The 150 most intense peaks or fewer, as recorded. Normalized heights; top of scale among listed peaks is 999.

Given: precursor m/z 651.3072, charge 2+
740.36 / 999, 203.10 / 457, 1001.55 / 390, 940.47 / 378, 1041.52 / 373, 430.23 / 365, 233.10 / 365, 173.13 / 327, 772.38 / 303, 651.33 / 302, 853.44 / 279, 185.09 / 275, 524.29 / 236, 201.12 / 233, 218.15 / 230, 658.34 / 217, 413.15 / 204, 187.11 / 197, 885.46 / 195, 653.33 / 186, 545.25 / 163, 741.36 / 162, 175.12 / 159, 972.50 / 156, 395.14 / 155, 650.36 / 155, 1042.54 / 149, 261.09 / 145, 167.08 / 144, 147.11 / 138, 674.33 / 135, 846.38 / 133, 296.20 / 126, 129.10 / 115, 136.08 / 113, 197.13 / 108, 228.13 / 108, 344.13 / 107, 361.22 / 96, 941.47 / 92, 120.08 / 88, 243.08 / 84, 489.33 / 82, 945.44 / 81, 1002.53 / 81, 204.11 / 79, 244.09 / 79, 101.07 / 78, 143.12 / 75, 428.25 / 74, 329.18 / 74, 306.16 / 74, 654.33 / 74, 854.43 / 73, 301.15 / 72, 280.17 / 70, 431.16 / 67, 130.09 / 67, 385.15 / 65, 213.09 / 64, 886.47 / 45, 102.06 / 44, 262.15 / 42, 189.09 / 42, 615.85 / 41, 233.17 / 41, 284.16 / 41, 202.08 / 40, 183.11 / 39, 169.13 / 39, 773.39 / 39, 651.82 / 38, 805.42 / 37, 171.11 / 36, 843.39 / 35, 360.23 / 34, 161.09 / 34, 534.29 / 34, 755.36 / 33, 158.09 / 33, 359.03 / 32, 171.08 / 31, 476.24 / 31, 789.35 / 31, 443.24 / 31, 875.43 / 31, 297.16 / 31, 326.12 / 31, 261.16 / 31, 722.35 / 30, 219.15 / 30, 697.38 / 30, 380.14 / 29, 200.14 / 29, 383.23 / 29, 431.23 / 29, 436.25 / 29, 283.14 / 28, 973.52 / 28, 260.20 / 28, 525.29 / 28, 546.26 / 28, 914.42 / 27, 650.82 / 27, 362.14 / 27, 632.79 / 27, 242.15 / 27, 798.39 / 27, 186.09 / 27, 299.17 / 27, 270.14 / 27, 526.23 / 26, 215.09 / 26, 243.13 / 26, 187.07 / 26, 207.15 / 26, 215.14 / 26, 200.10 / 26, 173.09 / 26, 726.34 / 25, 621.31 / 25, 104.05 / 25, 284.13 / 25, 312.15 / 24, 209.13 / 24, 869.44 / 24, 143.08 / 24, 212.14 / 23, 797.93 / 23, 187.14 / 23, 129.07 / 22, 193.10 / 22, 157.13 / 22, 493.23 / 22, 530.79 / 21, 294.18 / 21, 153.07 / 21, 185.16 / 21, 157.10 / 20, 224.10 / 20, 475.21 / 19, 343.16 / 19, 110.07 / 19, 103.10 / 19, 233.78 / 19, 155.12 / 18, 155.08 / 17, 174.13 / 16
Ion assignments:
175.12 → y1+
262.15 → y2+
361.22 → y3+
524.29 → y4+
653.33 → y5+
740.36 → y6+
853.44 → y7+
940.47 → y8+
1041.52 → y9+
261.09 → b2+
362.14 → b3+
158.09 → y1-NH3+
722.35 → y6-H2O+
243.08 → b2-H2O+
344.13 → b3-H2O+
431.16 → b4-H2O+
102.06 → a1+
233.10 → a2+
380.14 → SEY internal
493.23 → LSEY internal
104.05 → M immonium
136.08 → Y immonium
525.29 → y4+ isotope
654.33 → y5+ isotope
741.36 → y6+ isotope
941.47 → y8+ isotope
Proposed peptides:
  EMTSLSEYVSR, high, 99%
Chemical formula: C54H88N14O21S; Precursor error: +2.2 ppm; Backbone bonds with an ion: 9 of 10; From protein: Heat shock protein HSP 90-beta (HSP90AB1, P08238); Protein positions: 465-475; Species: Homo sapiens; Order not fixed by the main ion series: E1-M2

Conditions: The analysed material came from Homo sapiens. Experimental condition: material: colorectal tissue, microdissected cells (FFPE); clinical group: adenoma. The method of fragmentation was HCD.